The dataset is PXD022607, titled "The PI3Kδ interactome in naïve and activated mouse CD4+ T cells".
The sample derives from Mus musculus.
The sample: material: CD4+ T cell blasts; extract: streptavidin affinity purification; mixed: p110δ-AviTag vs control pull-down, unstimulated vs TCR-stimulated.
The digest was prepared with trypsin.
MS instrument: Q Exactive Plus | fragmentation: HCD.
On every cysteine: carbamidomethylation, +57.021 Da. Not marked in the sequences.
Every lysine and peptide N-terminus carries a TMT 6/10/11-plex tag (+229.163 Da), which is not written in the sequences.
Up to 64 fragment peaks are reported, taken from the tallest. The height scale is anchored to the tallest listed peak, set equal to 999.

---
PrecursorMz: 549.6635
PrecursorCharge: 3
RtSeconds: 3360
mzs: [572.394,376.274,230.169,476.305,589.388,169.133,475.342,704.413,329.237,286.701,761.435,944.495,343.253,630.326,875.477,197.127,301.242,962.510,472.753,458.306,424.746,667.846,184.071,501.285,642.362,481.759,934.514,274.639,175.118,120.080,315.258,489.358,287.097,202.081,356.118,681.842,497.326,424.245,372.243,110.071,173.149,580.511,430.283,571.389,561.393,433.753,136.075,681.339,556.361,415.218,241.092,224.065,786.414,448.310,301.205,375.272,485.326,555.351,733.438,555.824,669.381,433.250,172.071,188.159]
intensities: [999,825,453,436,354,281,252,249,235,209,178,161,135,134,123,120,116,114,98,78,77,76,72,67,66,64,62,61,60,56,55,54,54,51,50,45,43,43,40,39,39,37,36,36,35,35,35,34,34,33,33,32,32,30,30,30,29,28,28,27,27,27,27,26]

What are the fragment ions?
376.274 = y1; 475.342 = y2; 572.394 = y3; 286.701 = y3 2+; 329.237 = b1; 476.305 = b2; 589.388 = b3; 704.413 = b4; 761.435 = b5; 875.477 = b6; 962.510 = b7; 944.495 = b7-H2O; 301.242 = a1; 448.310 = a2; 561.393 = a3; 733.438 = a5; 934.514 = a7; 169.133 = internal PV-CO; 172.071 = internal GN; 184.071 = internal NS-H2O; 197.127 = internal PV; 202.081 = internal NS; 287.097 = internal N[Deamidated]GN; 120.080 = imm. F; 230.169 = whole tag

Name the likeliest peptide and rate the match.
1. VFLN[Deamidated]GNSLPVK (confidence 0.99)

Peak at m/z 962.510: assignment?
The peak at m/z 962.510 is assigned to b7, which represents the first 7 residues (VFLNGNS), charge 1+.

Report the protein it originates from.
DNA topoisomerase 2-alpha (Top2a, Q01320), residues 254 to 264.

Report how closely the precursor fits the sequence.
Theoretical m/z = 549.6676, thus error = -7.4 ppm.

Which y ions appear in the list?
y1, y2 and y3.